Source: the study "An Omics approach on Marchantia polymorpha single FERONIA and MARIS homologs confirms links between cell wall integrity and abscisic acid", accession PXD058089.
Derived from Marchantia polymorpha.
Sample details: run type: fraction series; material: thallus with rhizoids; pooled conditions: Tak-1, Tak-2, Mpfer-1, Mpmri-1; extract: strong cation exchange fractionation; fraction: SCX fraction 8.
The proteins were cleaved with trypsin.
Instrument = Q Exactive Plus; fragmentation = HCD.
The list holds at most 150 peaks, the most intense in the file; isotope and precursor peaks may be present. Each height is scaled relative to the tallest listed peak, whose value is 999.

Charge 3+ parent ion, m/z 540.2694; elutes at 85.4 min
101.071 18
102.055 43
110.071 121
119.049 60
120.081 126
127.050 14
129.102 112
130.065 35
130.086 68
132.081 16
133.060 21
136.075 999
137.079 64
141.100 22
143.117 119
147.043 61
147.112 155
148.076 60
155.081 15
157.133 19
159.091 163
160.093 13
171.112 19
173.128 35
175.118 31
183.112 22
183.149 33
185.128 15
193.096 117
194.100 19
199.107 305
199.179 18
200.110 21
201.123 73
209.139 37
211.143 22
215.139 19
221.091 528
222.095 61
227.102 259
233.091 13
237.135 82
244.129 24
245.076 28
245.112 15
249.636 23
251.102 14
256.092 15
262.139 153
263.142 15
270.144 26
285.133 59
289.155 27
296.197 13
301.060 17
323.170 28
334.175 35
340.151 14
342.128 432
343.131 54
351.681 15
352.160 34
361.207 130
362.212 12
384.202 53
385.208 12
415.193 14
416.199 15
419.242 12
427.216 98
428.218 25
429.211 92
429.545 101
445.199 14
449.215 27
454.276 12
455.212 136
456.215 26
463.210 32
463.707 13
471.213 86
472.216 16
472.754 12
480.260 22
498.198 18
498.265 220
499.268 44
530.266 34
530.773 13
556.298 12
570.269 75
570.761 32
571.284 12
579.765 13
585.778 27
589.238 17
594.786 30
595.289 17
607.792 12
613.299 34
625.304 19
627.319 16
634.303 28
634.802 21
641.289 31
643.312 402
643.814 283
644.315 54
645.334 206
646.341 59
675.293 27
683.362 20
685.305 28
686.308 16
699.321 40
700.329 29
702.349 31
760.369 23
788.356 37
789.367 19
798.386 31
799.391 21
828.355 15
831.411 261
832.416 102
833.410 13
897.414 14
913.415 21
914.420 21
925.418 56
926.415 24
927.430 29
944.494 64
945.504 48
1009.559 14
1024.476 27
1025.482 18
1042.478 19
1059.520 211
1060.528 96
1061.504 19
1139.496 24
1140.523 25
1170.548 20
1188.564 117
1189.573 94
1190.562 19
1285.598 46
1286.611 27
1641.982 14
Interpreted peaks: imm(Y) at 136.075; b2+ at 221.091; internal PED at 342.128; y10++ at 643.312; internal PE-CO at 199.107; y10++ M+1 at 643.814; y6+ at 831.411; internal PE at 227.102; y4+ at 498.265; y8+ at 1059.520; y5+ at 645.334; imm(W) at 159.091; y1+ at 147.112; y2+ at 262.139; internal LPED at 455.212; y3+ at 361.207; imm(F) at 120.081; imm(H) at 110.071; internal GL-CO at 143.117; y9+ at 1188.564; a2+ at 193.096; y1-H2O+ at 129.102; y6+ M+1 at 832.416; y10+++ M+1 at 429.545; y8+ M+1 at 1060.528; y9+ M+1 at 1189.573; y10+++ at 429.211; internal WFH at 471.213; internal HV at 237.135; y1-NH3+ at 130.086; y7+ at 944.494; imm(Y) M+1 at 137.079; b2+ M+1 at 222.095; internal FH at 285.133; y5+ M+1 at 646.341; y10++ M+2 at 644.315; internal PED M+1 at 343.131; internal FHV at 384.202; y7+ M+1 at 945.504; y4+ M+1 at 499.268; imm(E) at 102.055; internal PEDIWF at 788.356; internal HV-CO at 209.139; b3+ at 334.175; internal HVD at 352.160; y8++ at 530.266; internal LP-CO at 183.149; internal PEDIW at 641.289; y9++ at 594.786; y10-H2O++ at 634.303; y5++ at 323.170; internal ED at 245.076; y9-H2O++ at 585.778; b6+ at 675.293; internal LPED M+1 at 456.215; y2-H2O+ at 244.129; y4++ at 249.636; y4-H2O+ at 480.260; internal LP at 211.143; y10-H2O++ M+1 at 634.802; internal PE-CO M+1 at 200.110; y9-H2O+ at 1170.548; internal GL at 171.112; a2+ M+1 at 194.100; y9++ M+1 at 595.289; y5-H2O+ at 627.319; internal WFH M+1 at 472.216; y2-NH3+ at 245.112; y2+ M+1 at 263.142; internal DIW at 415.193; y8++ M+1 at 530.773; imm(W) M+1 at 160.093; internal FHV M+1 at 385.208; y7++ at 472.754; y3+ M+1 at 362.212
ID: YGLPEDIWFHVDK 99%
Modifications: none
Calculated mass: 1617.7827 Da
Precursor mass error: +2.2 ppm
Cleavages seen: 11 of 12
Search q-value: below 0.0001
Source protein: NFACT RNA-binding domain-containing protein (AXG93_3102s1330, A0A176WB29)
Protein positions: 97-109
Species: Marchantia polymorpha
Neutral mass: 1617.786 Da
Residues the ladder does not order: Y1-G2